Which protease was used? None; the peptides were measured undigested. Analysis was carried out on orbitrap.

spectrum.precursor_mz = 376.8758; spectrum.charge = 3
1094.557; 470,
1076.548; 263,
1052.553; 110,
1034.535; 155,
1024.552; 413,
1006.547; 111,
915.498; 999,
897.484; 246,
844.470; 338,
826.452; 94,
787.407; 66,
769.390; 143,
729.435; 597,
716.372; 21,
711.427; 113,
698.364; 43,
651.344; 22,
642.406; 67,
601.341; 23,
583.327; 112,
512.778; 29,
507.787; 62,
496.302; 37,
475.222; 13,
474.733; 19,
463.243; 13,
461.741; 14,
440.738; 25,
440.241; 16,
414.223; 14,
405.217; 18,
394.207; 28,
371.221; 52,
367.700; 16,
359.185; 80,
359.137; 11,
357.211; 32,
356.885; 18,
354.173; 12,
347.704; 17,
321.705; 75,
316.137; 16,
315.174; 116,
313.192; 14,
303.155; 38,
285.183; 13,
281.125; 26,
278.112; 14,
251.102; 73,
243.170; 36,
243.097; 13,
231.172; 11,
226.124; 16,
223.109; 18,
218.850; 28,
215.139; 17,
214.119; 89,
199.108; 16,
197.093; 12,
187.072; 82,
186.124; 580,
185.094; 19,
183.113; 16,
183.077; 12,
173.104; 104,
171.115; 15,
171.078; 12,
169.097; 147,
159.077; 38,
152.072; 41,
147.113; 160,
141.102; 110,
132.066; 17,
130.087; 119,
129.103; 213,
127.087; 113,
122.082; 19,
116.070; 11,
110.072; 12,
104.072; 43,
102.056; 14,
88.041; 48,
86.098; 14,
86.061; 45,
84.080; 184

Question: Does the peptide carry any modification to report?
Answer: No, none.

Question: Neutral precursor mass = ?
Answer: In daltons, 1127.606, from (m/z − 1.00728) × 3.

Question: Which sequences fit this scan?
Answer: NVADSPRNKK [99%]

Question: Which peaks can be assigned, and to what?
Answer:
- y1, 147.113
- y5, 642.406
- y5^2, 321.705
- y6, 729.435
- y7, 844.470
- y8, 915.498
- y9^2, 507.787
- b2, 214.119
- y1-H2O, 129.103
- y1-NH3, 130.087
- y5-NH3^2, 313.192
- y6-H2O, 711.427
- y7-H2O, 826.452
- y7-NH3^2, 414.223
- y8-H2O, 897.484
- b2-NH3, 197.093
- a2, 186.124
- internal-AD-CO, 159.077
- internal-VA, 171.115
- internal-AD, 187.072
- internal-PRNK, 496.302
- immonium K-NH3, 84.080
- immonium D, 88.041